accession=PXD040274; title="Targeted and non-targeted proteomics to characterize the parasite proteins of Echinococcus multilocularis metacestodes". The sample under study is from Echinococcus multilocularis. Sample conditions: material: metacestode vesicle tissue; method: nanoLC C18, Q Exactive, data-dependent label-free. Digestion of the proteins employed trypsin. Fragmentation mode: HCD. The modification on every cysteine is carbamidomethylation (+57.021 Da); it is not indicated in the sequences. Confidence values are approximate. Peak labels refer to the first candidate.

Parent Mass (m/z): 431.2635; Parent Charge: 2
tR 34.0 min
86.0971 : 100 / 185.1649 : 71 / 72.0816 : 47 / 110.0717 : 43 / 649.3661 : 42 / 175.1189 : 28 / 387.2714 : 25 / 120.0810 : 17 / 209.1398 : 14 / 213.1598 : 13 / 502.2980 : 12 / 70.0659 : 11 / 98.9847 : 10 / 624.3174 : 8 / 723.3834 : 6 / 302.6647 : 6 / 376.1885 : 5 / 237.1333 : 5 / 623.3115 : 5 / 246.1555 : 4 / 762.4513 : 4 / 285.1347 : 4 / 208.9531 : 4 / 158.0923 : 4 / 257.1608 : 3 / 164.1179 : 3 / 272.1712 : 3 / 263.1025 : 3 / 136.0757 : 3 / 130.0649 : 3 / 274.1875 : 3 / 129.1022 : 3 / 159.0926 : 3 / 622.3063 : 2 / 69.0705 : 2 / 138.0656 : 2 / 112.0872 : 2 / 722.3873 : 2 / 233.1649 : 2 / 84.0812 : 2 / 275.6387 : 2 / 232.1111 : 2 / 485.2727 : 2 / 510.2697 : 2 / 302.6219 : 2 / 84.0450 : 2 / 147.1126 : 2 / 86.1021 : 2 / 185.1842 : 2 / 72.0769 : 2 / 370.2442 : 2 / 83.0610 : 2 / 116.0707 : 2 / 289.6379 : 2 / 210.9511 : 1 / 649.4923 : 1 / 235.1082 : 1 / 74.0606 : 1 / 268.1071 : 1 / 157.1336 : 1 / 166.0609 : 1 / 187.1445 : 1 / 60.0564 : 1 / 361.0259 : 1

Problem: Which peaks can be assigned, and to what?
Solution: y1 +R (175.1189); y2 +V (274.1875); y3 +L (387.2714); y4 +D (502.2980); y5 +F (649.3661); y6 +I (762.4513); b2 +VI (213.1598); y1-NH3 (158.0923); y2-NH3 (257.1608); y3-NH3 (370.2442); y4-NH3 (485.2727); a2 (185.1649); FD-CO internal (235.1082); FD internal (263.1025); IFD internal (376.1885); immonium V (72.0816); immonium L/I (86.0971); immonium R-NH3 (112.0872); immonium F (120.0810)

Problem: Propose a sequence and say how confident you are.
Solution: VIFDLVR
Certainty: 0.99

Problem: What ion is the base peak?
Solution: The annotation at m/z 86.0971 is immonium L/I, which stands for the immonium ion of leucine or isoleucine.

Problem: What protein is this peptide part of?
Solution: Tegumental antigen (EmuJ_001193900, A0A068XYS2), residues 104 to 110.

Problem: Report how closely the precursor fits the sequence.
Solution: Error in ppm: +0.5 (calculated m/z 431.2633).